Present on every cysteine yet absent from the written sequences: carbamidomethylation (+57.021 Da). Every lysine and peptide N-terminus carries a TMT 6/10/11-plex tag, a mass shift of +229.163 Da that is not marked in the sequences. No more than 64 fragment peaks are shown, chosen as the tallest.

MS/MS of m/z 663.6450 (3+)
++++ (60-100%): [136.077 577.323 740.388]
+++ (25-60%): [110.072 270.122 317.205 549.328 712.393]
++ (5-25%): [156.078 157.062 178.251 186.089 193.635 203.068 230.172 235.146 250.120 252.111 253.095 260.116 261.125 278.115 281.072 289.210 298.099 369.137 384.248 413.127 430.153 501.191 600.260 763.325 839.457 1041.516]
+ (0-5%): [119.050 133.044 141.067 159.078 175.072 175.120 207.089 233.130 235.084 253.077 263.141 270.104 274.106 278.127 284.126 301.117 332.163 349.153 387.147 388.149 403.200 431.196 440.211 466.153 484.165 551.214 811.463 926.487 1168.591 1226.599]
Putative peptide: SPYYVSDANYVACHN
ID confidence: secure, 99%
Modifications: only the fixed ones; Elemental formula: C85[13C]4H126N21[15N]O28S; Monoisotopic mass: 1987.8937 Da; Explained intensity: 86%; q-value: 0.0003; Cleavage: one end was not made by the enzyme
Peak annotations:
* 740.388 = b4
* 136.077 = immonium Y
* 577.323 = b3
* 270.122 = y2
* 712.393 = a4
* 317.205 = b1
* 110.072 = immonium H
* 549.328 = a3
* 230.172 = tag ion
* 298.099 = internal CH
* 501.191 = y4
* 430.153 = y3
* 1041.516 = b7
* 839.457 = b5
* 203.068 = internal SD
* 600.260 = y5
* 369.137 = internal ACH
* 235.146 = internal YV-CO
* 253.095 = y2-NH3
* 250.120 = internal NY-CO
* 252.111 = y2-H2O
* 763.325 = y6
* 413.127 = y3-NH3
* 261.125 = internal PY
* 289.210 = a1
* 186.089 = internal AN
* 278.115 = internal NY
* 388.149 = internal SDAN
* 270.104 = internal CH-CO
* 175.072 = internal SD-CO
* 263.141 = internal YV
* 1226.599 = b9
* 811.463 = a5
* 301.117 = internal DAN
* 349.153 = internal ANY
* 274.106 = internal SDA
* 484.165 = y4-NH3
* 133.044 = immonium C(cam)
* 926.487 = b6
* 233.130 = internal PY-CO

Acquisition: In terms of species, the sample is from Desulfitobacterium hafniense DCB-2. Sample details: strain: DCB-2; material: cells; extract: OFF-Gel peptide fraction; fraction: 04. Enzyme used for proteolysis: trypsin. Note that the data were acquired on Orbitrap Fusion Lumos with HCD fragmentation.